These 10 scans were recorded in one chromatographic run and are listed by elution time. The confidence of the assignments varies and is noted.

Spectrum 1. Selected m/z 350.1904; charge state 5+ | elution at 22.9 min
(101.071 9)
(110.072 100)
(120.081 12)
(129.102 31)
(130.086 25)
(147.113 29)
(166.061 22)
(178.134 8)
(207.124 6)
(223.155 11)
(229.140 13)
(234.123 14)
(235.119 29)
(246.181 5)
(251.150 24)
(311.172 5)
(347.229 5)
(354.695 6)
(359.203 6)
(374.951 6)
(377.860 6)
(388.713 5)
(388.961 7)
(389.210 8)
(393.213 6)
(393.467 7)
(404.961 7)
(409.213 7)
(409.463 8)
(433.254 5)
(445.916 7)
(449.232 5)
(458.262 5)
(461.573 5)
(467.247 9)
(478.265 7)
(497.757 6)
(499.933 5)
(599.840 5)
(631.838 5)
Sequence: LHPHFSRIM(ox)HQTVK (confidence 0.90)
Fragment ions:
* 101.071 = immonium Q
* 110.072 = immonium H
* 120.081 = immonium F
* 129.102 = y1-H2O
* 130.086 = y1-NH3
* 147.113 = y1
* 207.124 = int. HP-CO
* 223.155 = a2
* 229.140 = y4-H2O^2+
* 235.119 = int. HP
* 246.181 = y2
* 251.150 = b2
* 347.229 = y3
* 458.262 = y4-NH3
* 467.247 = y11^3+
* 599.840 = y10-CH4SO^2+
* 631.838 = y10^2+

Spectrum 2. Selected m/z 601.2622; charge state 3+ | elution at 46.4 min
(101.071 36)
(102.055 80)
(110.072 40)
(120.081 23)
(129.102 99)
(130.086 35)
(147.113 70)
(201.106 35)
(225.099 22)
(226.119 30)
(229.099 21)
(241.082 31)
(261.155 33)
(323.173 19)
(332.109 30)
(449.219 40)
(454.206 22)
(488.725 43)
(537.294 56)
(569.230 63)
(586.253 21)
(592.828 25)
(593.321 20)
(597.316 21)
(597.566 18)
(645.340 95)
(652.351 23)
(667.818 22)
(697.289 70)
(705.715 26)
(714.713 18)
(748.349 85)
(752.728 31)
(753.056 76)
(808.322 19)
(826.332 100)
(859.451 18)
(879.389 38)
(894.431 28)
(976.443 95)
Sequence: HSQTDQEPMCPVGMNK (confidence 0.99)
Fragment ions:
* 101.071 = immonium Q
* 102.055 = immonium E
* 110.072 = immonium H
* 129.102 = y1-H2O
* 130.086 = y1-NH3
* 147.113 = y1
* 201.106 = int. PM-CO
* 225.099 = b2
* 229.099 = int. PM
* 261.155 = y2
* 323.173 = y6^2+
* 332.109 = int. PMC
* 449.219 = y4
* 454.206 = b4
* 488.725 = y9^2+
* 569.230 = b5
* 645.340 = y6
* 697.289 = b6
* 748.349 = y7
* 808.322 = b7-H2O
* 826.332 = b7
* 879.389 = y8
* 976.443 = y9

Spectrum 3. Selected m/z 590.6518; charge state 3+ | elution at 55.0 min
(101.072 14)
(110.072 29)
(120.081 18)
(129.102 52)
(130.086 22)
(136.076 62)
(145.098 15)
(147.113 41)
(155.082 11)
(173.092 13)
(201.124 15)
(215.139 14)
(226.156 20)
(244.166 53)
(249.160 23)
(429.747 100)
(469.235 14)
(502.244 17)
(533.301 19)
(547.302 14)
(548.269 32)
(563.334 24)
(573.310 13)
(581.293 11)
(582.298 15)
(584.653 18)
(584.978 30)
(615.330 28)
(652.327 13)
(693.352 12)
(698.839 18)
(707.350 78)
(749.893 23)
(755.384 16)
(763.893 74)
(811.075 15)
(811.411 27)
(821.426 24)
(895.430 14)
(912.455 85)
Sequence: QLVRDNADLRCELPK (confidence 0.90)
Fragment ions:
* 101.072 = a1
* 129.102 = y1-H2O
* 130.086 = y1-NH3
* 147.113 = y1
* 226.156 = y2-H2O
* 244.166 = y2
* 429.747 = y7^2+
* 502.244 = int. LRCE
* 584.978 = prec-NH3^3+
* 698.839 = b12-NH3^2+
* 707.350 = b12^2+
* 755.384 = b13-NH3^2+
* 763.893 = b13^2+
* 895.430 = b8-NH3
* 912.455 = b8

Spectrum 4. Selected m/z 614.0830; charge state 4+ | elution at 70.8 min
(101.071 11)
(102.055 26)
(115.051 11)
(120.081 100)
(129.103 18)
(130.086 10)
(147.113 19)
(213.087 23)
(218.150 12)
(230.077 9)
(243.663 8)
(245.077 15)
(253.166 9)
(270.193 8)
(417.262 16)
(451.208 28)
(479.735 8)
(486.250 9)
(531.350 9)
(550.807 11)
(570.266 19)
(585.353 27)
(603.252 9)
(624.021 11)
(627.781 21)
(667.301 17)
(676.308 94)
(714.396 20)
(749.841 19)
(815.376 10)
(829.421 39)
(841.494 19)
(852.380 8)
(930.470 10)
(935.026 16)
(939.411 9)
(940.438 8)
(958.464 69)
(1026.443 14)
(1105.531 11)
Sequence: GGQDNIPVLKRDVAGDASESALLK (confidence 0.60)
Fragment ions:
* 101.071 = immonium Q
* 102.055 = immonium E
* 115.051 = b2
* 129.103 = y1-H2O
* 130.086 = y1-NH3
* 147.113 = y1
* 531.350 = y5
* 935.026 = y18^2+
Probable second peptide in the scan: LRFPAEDEFPDLSSHNNHMAK [z=4] - y2 218.150, b2 270.193, b3 417.262, y4 486.250, b5 585.353, b6 714.396, b7 829.421, b8 958.464, b9 1105.531

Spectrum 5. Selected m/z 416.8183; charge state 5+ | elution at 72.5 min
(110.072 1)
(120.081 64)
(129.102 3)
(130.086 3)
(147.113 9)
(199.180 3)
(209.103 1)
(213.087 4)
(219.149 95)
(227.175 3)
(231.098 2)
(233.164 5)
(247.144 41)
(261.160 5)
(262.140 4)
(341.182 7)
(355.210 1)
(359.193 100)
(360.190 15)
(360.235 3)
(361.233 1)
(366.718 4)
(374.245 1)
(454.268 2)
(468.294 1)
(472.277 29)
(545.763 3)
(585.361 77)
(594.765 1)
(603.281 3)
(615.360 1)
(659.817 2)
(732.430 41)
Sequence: LDFRRQQMQDFFLAHK (confidence 0.90)
Fragment ions:
* 110.072 = immonium H
* 120.081 = immonium F
* 129.102 = y1-H2O
* 130.086 = y1-NH3
* 147.113 = y1
* 355.210 = y3
* 359.193 = b8^3+
* 468.294 = y4
* 615.360 = y5
* 659.817 = b10^2+

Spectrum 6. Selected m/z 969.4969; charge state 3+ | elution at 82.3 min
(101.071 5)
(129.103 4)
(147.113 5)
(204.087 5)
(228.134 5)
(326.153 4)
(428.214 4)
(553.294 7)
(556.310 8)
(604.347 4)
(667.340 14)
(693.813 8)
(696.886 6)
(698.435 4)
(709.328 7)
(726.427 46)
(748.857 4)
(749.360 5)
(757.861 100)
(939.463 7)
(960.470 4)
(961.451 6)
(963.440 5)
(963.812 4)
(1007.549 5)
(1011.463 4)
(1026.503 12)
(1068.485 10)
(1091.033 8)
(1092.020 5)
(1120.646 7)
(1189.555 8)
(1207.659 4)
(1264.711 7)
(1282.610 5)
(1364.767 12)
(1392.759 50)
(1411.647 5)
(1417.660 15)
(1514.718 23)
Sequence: VRLQTQPPSLSGQPPMYSGTLDCFRK (confidence 0.90)
Fragment ions:
* 101.071 = immonium Q
* 129.103 = y1-H2O
* 147.113 = y1
* 326.153 = y5-NH3^2+
* 553.294 = y4
* 604.347 = b11^2+
* 696.886 = b13^2+
* 698.435 = a6
* 709.328 = y12^2+
* 726.427 = b6
* 748.857 = y13-H2O^2+
* 749.360 = y13-NH3^2+
* 757.861 = y13^2+
* 939.463 = y8
* 963.812 = prec-NH3^3+
* 1007.549 = b9
* 1026.503 = y9
* 1091.033 = y20^2+
* 1120.646 = b10
* 1189.555 = y10
* 1207.659 = b11
* 1264.711 = b12
* 1364.767 = a13
* 1392.759 = b13
* 1417.660 = y12
* 1514.718 = y13

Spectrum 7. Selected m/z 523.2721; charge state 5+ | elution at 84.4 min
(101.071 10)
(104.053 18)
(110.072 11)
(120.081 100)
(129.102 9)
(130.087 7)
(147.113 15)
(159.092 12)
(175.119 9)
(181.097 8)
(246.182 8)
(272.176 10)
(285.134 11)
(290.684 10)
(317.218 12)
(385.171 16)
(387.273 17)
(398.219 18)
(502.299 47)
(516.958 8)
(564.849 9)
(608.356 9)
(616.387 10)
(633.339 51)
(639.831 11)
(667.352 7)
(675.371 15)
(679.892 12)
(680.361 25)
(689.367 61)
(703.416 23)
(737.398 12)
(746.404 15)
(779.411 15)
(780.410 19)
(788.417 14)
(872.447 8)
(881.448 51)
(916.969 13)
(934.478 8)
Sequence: EGLHREGRIETVPTADAFMDLVR (confidence 0.90)
Fragment ions:
* 104.053 = immonium M
* 110.072 = immonium H
* 120.081 = immonium F
* 175.119 = y1
* 385.171 = int. PTAD
* 387.273 = y3
* 502.299 = y4
* 633.339 = y5
* 639.831 = b11^2+
* 680.361 = b12-H2O^2+
* 689.367 = b12^2+
* 779.411 = b14-H2O^2+
* 780.410 = y6
* 788.417 = b14^2+
* 872.447 = b16-H2O^2+
* 881.448 = b16^2+
* 916.969 = b17^2+
Probable second peptide in the scan: LFHPLEQSIWAVK [z=3] - y1 147.113, y2 246.182, y3 317.218, b3 398.219, b5 608.356, y5 616.387, y6 703.416, b6 737.398

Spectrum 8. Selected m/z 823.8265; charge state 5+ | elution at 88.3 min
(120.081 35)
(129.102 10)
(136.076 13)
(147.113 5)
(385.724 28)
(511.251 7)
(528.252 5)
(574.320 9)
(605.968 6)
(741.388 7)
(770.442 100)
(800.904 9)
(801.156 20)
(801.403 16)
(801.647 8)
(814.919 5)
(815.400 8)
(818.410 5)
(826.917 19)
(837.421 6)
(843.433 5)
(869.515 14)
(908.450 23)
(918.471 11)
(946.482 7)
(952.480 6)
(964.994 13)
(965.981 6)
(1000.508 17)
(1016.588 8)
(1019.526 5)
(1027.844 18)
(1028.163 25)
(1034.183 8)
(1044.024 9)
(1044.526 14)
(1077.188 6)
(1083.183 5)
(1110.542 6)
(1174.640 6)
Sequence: GQRADLGLQRAWEGNYLASKPDTPQTSGTFVPVANELK (confidence 0.90)
Fragment ions:
* 120.081 = immonium F
* 129.102 = y1-H2O
* 136.076 = immonium Y
* 147.113 = y1
* 385.724 = y7^2+
* 511.251 = int. PVANE
* 528.252 = b5
* 574.320 = y5
* 605.968 = b16^3+
* 741.388 = b13^2+
* 770.442 = y7
* 818.410 = b15-NH3^2+
* 826.917 = b15^2+
* 843.433 = b23^3+
* 869.515 = y8
* 908.450 = b16^2+
* 918.471 = b25^3+
* 964.994 = b17^2+
* 1000.508 = b18^2+
* 1016.588 = y9
* 1044.024 = b19^2+
* 1044.526 = b19^2+ M+1
* 1174.640 = y11

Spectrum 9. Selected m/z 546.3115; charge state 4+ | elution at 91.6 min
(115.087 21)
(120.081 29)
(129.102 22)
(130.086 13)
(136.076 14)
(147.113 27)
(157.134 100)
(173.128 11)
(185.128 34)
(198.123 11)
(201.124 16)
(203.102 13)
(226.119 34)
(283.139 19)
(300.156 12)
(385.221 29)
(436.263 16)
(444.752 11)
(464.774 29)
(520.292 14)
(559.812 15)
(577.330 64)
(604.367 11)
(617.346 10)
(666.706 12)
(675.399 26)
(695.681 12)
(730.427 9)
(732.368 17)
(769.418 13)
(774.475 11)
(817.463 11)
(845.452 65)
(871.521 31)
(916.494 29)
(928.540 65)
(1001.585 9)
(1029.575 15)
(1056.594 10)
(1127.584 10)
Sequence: ALDLAREFLPQGPVAMRVAK (confidence 0.99)
Fragment ions:
* 120.081 = immonium F
* 129.102 = y1-H2O
* 130.086 = y1-NH3
* 147.113 = y1
* 157.134 = a2
* 185.128 = b2
* 198.123 = int. PQ-CO
* 201.124 = y2-NH3
* 226.119 = int. PQ
* 283.139 = int. PQG
* 300.156 = b3
* 436.263 = y8^2+
* 464.774 = y9^2+
* 520.292 = y10-NH3^2+
* 577.330 = y11^2+
* 604.367 = y5
* 666.706 = y18^3+
* 675.399 = y6
* 769.418 = b7
* 774.475 = y7
* 871.521 = y8
* 916.494 = b8
* 928.540 = y9
* 1001.585 = a9
* 1029.575 = b9
* 1056.594 = y10

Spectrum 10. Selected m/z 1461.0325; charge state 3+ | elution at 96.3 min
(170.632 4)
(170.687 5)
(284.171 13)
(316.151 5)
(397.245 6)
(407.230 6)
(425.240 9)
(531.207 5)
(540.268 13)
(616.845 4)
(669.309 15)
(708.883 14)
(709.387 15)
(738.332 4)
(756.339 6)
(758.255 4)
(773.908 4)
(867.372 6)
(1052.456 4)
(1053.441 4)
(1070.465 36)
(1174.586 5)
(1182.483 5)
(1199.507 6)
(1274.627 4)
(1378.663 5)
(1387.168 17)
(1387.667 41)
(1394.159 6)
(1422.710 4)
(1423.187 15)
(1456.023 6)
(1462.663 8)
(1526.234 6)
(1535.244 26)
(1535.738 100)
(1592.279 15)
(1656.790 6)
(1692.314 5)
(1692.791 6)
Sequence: (pyro)-QISIDESENAELPQAPEAENSTEQELEPSPPLRQLEDHK (confidence 0.90)
Fragment ions:
* 284.171 = y2
* 316.151 = int. SID
* 397.245 = a4
* 407.230 = b4-H2O
* 425.240 = b4
* 540.268 = b5
* 616.845 = y10^2+
* 669.309 = b6
* 708.883 = y12^2+
* 709.387 = y12^2+ M+1
* 738.332 = b7-H2O
* 756.339 = b7
* 867.372 = b8-H2O
* 1052.456 = b10-H2O
* 1053.441 = b10-NH3
* 1070.465 = b10
* 1182.483 = b11-NH3
* 1199.507 = b11
* 1378.663 = y24-NH3^2+
* 1387.168 = y24^2+
* 1387.667 = y24^2+ M+1
* 1526.234 = y27-H2O^2+
* 1535.244 = y27^2+

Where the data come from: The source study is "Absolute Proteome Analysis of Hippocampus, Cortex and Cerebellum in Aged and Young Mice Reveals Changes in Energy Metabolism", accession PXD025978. organism=Mus musculus. Protease: trypsin. Mass spectrometer Q Exactive HF, fragmentation HCD.